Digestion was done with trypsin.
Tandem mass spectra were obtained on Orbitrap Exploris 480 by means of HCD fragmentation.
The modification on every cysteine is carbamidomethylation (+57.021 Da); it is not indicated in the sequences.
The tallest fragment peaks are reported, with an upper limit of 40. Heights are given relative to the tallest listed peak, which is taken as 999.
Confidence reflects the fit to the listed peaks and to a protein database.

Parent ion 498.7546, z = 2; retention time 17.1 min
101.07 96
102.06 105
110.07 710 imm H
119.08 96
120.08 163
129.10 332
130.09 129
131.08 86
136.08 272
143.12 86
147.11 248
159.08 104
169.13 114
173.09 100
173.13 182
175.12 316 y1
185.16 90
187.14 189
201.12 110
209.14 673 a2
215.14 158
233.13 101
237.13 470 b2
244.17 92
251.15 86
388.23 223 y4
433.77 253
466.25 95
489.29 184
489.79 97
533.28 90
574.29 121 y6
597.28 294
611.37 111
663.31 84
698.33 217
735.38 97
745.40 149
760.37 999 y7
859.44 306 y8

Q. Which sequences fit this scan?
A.
1. HVWADGGVR: 0.99

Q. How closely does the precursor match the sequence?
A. Calculated m/z 498.7541 implies an error of +0.9 ppm.

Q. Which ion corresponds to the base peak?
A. The m/z 760.37 peak is y7, meaning the last 7 residues (WADGGVR), charge 1+.

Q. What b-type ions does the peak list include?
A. b2.